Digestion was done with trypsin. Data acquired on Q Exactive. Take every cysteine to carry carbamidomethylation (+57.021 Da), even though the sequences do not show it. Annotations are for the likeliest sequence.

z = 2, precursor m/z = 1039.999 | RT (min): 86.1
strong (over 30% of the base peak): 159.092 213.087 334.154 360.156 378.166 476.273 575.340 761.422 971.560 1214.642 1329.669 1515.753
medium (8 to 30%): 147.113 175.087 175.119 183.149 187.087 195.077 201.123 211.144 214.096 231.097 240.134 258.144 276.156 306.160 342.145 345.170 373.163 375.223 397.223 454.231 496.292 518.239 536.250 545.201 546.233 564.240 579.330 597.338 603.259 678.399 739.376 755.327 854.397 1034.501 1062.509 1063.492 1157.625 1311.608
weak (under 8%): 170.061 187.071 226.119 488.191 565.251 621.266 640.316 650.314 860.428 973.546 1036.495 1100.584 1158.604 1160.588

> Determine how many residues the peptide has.
Residue count: 17.

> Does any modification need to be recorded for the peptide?
Modifications to report: none.

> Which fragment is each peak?
y1 (147.113) | y2 (276.156) | y3 (375.223) | y4 (476.273) | y5 (575.340) | y6 (761.422) | y8 (971.560) | y9 (1100.584) | y10 (1157.625) | y11 (1214.642) | y12 (1329.669) | y13 (1515.753) | b2 (231.097) | b3 (378.166) | b4 (564.240) | y2-H2O (258.144) | b2-H2O (213.087) | b3-H2O (360.156) | b4-H2O (546.233) | a4 (536.250) | PL-CO internal (183.149) | GE internal (187.071) | VT internal (201.123) | PL internal (211.144) | FW-CO internal (306.160) | FW internal (334.154) | PLW internal (397.223) | WWD internal (488.191) | PLWV internal (496.292) | PLWVT internal (597.338) | imm(W) (159.092)

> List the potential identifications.
ETFWWDGGEPLWVTVEK, 99%

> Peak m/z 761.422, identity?
The peak at m/z 761.422 comes from y6, that is, the last 6 residues (WVTVEK), charge 1+.